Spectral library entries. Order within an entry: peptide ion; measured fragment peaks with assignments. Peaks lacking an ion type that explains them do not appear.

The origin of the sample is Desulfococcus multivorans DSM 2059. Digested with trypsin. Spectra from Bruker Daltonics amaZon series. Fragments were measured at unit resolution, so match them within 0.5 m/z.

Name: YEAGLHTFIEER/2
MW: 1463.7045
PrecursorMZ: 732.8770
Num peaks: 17
174.8 8 y1
304.1 9 y2
433.2 8 y3
551.3 7 y9^2+
586.8 100 y10^2+
671.4 12 b6
693.7 9 y5
724.3 68 prec-H2O^2+
794.5 7 y6
914.4 6 y7-NH3
931.5 14 y7
932.5 6 y7 isotope
1032.6 6 b9
1101.6 4 y9
1161.5 10 b10
1162.5 8 b10 isotope
1290.6 6 b11
Conf.: 99%

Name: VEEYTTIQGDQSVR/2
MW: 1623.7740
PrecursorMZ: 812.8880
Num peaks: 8
274.2 57 y2
604.4 41 y5
661.5 63 y6
789.4 100 y7
902.4 19 y8
964.4 50 b8
1003.4 35 y9
1021.6 61 b9
Conf.: 99%

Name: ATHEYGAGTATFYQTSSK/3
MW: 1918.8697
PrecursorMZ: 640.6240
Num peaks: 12
321.2 12 y3
480.1 9 b10^2+
530.6 15 b11^2+
634.7 100 prec-H2O^3+
660.0 13 y13^2+
676.7 17 b13-H2O^2+
713.4 88 y6
740.8 24 b14-H2O^2+
750.3 20 b14^2+
800.4 7 b15^2+
887.4 4 b17^2+
961.5 4 y8
Conf.: 99%